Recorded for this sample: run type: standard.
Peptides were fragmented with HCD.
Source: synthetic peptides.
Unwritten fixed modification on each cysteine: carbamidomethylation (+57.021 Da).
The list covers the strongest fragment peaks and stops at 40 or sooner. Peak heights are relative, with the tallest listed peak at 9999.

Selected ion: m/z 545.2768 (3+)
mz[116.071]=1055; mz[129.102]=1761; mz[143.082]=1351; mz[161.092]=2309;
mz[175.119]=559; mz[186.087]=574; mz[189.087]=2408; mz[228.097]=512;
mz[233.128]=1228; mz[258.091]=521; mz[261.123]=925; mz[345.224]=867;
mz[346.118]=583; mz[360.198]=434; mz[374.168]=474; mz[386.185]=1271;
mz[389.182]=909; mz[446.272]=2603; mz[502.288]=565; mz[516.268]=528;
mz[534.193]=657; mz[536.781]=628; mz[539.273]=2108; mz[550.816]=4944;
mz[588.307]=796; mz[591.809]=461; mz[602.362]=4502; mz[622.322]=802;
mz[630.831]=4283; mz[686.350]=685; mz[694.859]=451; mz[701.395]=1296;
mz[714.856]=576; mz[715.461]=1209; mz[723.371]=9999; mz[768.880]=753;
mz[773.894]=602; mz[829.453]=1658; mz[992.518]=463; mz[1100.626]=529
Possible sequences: {"STGQCPCKLGVTGLR": 0.99}
Modified residues: only the fixed ones
Calculated monoisotopic mass: 1632.8076 Da
Intensity explained: 75%
Bond coverage: 10 of 14
Measured neutral mass: 1632.809 Da
Order not shown by the fragments: C7-L9, G10-V11, G13-L14
Fragment annotation: {"175.119": "y1", "345.224": "y3", "446.272": "y4", "602.362": "y6", "502.288": "y9++", "1100.626": "y10", "550.816": "y10++", "630.831": "y11++", "694.859": "y12++", "723.371": "y13++", "773.894": "y14++", "516.268": "y14+++", "189.087": "b2", "374.168": "b4", "534.193": "b5", "622.322": "y11-NH3++", "686.350": "y12-NH3++", "714.856": "y13-NH3++", "228.097": "b3-H2O", "161.092": "a2", "539.273": "prec-H2O+++", "186.087": "internal-GQ", "258.091": "internal-CP", "346.118": "internal-GQC", "386.185": "internal-PCK"}